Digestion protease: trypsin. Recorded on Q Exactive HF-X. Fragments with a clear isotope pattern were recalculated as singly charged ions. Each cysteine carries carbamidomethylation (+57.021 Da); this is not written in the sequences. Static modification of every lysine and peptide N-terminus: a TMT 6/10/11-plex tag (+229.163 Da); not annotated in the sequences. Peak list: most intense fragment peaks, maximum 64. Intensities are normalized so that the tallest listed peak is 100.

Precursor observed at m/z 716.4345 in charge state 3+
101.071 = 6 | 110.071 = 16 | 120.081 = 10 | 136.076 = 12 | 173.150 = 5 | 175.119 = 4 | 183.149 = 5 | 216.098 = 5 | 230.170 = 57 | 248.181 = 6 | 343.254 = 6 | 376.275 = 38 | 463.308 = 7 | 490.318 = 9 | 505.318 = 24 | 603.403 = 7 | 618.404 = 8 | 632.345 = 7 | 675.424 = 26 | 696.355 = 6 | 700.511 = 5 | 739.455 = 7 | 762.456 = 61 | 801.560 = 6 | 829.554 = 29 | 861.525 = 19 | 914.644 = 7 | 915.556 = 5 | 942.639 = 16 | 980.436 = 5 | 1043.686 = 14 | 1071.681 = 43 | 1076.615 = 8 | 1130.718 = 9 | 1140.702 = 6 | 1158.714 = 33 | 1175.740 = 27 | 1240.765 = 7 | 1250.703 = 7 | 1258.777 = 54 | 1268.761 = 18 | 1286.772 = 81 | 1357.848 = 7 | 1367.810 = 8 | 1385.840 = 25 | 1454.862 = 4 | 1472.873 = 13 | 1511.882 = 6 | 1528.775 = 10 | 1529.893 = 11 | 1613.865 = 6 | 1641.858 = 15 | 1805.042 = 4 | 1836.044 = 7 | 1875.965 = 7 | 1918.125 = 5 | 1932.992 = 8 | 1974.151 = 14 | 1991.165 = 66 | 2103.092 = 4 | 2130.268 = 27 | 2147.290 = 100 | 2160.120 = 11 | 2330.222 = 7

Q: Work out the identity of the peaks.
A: 376.275 (y1), 505.318 (y2), 618.404 (y3), 675.424 (y4), 762.456 (y5), 861.525 (y6), 1076.615 (y8), 1805.042 (y12), 343.254 (b1), 700.511 (b2), 829.554 (b3), 942.639 (b4), 1071.681 (b5), 1158.714 (b6), 1286.772 (b7), 1385.840 (b8), 1472.873 (b9), 1529.893 (b10), 463.308 (b4-NH3 2+), 1140.702 (b6-H2O), 1268.761 (b7-H2O), 1454.862 (b9-H2O), 1511.882 (b10-H2O), 801.560 (a3), 914.644 (a4), 1043.686 (a5), 1130.718 (a6), 1258.777 (a7), 1357.848 (a8), 2147.290 (precursor), 216.098 (internal SQ), 101.071 (immonium Q), 230.170 (whole tag)

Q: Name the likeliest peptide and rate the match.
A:
* LKELESQVSGLEK, very high

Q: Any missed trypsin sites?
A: No cut occurred after K2, so the count is 1.

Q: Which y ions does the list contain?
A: y1, y2, y3, y4, y5, y6, y8 and y12.

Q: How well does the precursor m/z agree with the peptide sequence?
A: Theory gives m/z 716.4345; the error is then 0.0 ppm.

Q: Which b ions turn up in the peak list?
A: b1, b2, b3, b4, b5, b6, b7, b8, b9 and b10.